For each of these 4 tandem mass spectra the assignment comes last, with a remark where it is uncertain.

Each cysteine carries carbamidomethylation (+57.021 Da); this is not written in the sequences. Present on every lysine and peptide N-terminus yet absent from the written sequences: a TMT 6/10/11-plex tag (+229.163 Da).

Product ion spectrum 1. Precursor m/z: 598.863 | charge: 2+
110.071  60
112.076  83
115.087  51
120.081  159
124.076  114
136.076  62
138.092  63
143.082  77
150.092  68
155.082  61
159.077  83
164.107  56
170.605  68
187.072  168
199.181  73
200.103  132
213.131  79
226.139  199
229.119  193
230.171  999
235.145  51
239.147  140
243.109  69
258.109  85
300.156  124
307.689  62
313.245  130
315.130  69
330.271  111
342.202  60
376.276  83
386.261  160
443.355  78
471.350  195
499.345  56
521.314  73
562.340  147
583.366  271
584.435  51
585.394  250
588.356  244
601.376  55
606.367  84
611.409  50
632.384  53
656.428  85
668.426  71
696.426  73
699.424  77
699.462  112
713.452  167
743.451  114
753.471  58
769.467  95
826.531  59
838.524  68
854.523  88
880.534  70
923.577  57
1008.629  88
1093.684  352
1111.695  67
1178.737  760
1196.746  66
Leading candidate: unassigned

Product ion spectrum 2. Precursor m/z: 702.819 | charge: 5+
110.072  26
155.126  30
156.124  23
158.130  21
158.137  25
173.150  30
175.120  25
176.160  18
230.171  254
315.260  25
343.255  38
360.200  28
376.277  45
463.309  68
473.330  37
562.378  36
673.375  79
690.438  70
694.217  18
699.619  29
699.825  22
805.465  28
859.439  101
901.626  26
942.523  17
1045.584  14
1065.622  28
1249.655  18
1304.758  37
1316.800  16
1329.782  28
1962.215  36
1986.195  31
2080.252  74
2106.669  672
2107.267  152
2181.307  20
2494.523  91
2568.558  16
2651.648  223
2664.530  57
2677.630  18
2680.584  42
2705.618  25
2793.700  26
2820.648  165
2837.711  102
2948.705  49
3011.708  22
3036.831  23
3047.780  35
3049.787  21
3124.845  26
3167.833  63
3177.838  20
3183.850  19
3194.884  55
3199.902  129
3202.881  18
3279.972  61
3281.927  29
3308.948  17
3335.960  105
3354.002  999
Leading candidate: ISQDADLKTPTKPKQHDQVSK (0.99)
Calculated mass: 3509.0591 Da
Marked peaks:
- 376.277: y1
- 463.309: y2
- 562.378: y3
- 690.438: y4
- 805.465: y5
- 942.523: y6
- 2080.252: y12
- 2181.307: y13
- 2651.648: y15
- 2837.711: y17
- 3167.833: y20
- 343.255: b1
- 673.375: b4
- 859.439: b6
- 1329.782: b8
- 1986.195: b12
- 2568.558: b15
- 2705.618: b16
- 2820.648: b17
- 2948.705: b18
- 3047.780: b19
- 315.260: a1
- 2677.630: a16
- 110.072: immonium H
- 230.171: whole tag

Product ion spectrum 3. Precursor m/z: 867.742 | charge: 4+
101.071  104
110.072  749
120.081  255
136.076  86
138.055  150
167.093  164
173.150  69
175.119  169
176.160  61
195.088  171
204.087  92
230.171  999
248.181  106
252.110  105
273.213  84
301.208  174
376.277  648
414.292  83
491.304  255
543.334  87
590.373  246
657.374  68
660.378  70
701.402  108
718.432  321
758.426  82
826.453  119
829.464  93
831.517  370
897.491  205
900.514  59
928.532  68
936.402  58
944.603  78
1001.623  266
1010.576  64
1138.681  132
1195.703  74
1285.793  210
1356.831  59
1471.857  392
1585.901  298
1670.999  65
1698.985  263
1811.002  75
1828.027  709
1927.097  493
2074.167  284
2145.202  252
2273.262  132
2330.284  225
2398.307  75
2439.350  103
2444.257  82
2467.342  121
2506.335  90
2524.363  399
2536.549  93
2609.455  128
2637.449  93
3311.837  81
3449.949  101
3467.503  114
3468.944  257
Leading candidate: ALENTAVKADNIEVFAQGHGIIQVDK (0.99)
Calculated mass: 3466.9393 Da
Marked peaks:
- 376.277: y1
- 491.304: y2
- 590.373: y3
- 718.432: y4
- 831.517: y5
- 944.603: y6
- 1001.623: y7
- 1138.681: y8
- 1195.703: y9
- 301.208: b1
- 414.292: b2
- 543.334: b3
- 657.374: b4
- 758.426: b5
- 829.464: b6
- 928.532: b7
- 1285.793: b8
- 1356.831: b9
- 1471.857: b10
- 1585.901: b11
- 1698.985: b12
- 1828.027: b13
- 1927.097: b14
- 2074.167: b15
- 2145.202: b16
- 2273.262: b17
- 2330.284: b18
- 2467.342: b19
- 2524.363: b20
- 2637.449: b21
- 701.402: y4-17
- 1811.002: b13-17
- 2506.335: b20-18
- 273.213: a1
- 1670.999: a12
- 2439.350: a19
- 2609.455: a21
- 167.093: internal GH-28
- 195.088: internal GH
- 252.110: internal GHG
- 101.071: immonium Q
- 110.072: immonium H
- 120.081: immonium F
- 230.171: whole tag

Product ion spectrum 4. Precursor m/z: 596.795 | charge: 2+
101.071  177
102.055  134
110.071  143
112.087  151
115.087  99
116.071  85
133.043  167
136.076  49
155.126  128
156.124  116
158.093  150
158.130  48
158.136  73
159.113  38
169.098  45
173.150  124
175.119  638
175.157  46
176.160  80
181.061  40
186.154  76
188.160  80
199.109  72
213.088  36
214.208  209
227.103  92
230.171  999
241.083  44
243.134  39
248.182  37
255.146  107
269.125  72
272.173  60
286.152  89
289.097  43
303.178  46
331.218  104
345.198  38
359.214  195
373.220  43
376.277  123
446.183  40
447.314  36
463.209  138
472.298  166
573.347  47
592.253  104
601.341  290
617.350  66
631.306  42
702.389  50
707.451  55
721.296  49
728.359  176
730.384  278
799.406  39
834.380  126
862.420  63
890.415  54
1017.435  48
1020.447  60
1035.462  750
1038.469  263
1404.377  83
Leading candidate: ELEECQR (0.90)
Calculated mass: 1191.5757 Da
Marked peaks:
- 175.119: y1
- 303.178: y2
- 463.209: y3
- 592.253: y4
- 721.296: y5
- 834.380: y6
- 359.214: b1
- 472.298: b2
- 601.341: b3
- 730.384: b4
- 890.415: b5
- 158.093: y1-17
- 286.152: y2-17
- 446.183: y3-17
- 331.218: a1
- 573.347: a3
- 702.389: a4
- 862.420: a5
- 101.071: immonium Q
- 102.055: immonium E
- 112.087: immonium R-17
- 133.043: immonium C(cam)
- 230.171: whole tag

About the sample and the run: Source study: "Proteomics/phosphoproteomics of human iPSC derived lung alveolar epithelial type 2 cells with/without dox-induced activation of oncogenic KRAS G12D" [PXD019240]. The sample derives from Homo sapiens. Digestion: trypsin. Acquisition instrument: Q Exactive HF-X. The software merged each recognised isotope cluster into one peak at charge 1.